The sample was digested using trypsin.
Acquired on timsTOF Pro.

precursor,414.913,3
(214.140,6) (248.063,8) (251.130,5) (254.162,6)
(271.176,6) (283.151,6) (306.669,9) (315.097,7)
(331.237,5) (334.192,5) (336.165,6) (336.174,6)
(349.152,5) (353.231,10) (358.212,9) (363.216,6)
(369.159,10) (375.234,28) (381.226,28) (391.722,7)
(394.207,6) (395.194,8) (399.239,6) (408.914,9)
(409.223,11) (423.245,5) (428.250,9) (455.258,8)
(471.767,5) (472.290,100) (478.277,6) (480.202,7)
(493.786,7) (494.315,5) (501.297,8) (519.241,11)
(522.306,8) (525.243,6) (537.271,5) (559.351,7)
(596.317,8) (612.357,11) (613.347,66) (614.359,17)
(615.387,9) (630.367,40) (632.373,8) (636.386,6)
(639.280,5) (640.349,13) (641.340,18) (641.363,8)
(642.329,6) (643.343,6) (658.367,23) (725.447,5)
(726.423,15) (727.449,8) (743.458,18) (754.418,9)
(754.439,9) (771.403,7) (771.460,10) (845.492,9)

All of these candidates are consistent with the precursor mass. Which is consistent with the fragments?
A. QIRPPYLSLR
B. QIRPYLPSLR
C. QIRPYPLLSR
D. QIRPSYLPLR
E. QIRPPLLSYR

B; QIRPYLPSLR.

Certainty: secure
Identified fragments: 375.234 y(3) +SLR, 472.290 y(4) +P, 845.492 y(7) +PYL, 423.245 y(7)++, 501.297 y(8)++ +R, 658.367 b(5), 771.460 b(6) +L, 478.277 b(8)++ +PS, 271.176 y(2)-NH3, 358.212 y(3)-NH3, 455.258 y(4)-NH3, 381.226 b(3)-NH3, 640.349 b(5)-H2O, 641.340 b(5)-NH3, 754.418 b(6)-NH3, 743.458 a(6), 408.914 precursor-H2O+++